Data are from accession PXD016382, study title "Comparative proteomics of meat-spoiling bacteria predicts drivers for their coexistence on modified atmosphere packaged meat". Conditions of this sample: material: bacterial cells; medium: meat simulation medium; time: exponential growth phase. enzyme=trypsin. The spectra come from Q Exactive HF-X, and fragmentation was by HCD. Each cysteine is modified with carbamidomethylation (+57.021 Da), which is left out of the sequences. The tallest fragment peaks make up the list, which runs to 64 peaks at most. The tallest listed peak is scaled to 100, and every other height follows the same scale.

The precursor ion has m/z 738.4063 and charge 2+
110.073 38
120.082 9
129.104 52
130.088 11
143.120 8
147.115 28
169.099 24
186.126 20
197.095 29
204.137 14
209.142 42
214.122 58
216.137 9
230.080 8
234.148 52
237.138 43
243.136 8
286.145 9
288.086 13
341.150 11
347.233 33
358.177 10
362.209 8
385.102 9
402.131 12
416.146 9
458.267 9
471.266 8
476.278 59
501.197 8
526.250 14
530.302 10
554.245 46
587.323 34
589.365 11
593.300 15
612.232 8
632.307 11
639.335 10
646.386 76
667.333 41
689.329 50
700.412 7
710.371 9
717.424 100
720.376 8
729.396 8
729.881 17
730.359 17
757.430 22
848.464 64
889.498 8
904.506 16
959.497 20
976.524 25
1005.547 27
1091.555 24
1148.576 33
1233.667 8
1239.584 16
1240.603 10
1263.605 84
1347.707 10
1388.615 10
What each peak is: 147.115: y1 +K | 204.137: y2 +G | 362.209: y4 +GT | 530.302: y6 +PA | 587.323: y7 +G | 700.412: y8 +I | 757.430: y9 +G | 904.506: y10 +F | 1005.547: y11 +T | 1233.667: y13 +DI | 1347.707: y14 +N | 358.177: b3 +KND | 471.266: b4 +I | 889.498: b8 | 129.104: y1-H2O | 130.088: y1-NH3 | 186.126: y2-H2O | 341.150: b3-NH3 | 729.396: precursor-H2O++ | 120.082: Imm-F
Putative IDs: {"KNDITFGIGPAGTGK": 0.99}
Modifications: none
Mass error: +13.6 ppm
Bond coverage: 12 of 14
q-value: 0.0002
Precursor neutral mass: 1474.798 Da
Stretches of unproven order: P10-A11, G12-T13